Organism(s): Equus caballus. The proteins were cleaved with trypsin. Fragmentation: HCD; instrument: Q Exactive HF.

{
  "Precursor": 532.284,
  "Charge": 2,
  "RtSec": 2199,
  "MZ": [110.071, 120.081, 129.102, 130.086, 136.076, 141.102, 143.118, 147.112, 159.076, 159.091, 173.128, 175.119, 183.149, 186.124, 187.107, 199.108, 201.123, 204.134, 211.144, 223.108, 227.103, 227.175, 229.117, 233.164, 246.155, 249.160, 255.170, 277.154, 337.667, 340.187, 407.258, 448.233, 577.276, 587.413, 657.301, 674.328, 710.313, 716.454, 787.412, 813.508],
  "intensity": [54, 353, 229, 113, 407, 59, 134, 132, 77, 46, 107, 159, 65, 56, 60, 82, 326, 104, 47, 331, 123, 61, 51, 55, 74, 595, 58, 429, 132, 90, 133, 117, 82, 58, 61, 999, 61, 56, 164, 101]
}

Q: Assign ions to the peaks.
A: 136.076 immonium Y, 175.119 y1+, 183.149 internal IP-CO, 199.108 internal PE-CO, 211.144 internal IP, 227.103 internal PE, 227.175 internal LI, 249.160 a2+, 277.154 b2+, 337.667 y5++, 340.187 internal IPE, 448.233 y3+, 577.276 y4+, 657.301 y5-NH3+, 674.328 y5+, 787.412 y6+

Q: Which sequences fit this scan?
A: {"YLIPELC(+57.02)R": 0.99}

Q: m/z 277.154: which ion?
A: The ion at m/z 277.154 is b2+, corresponding to the first 2 residues (YL), charge 1+.

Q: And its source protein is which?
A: Methylthioribulose-1-phosphate dehydratase (APIP, A0A9L0RFT4), residues 93 to 100.

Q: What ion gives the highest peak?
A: The ion observed at m/z 674.328 is y5+. It represents the last 5 residues (PELCR), charge 1+.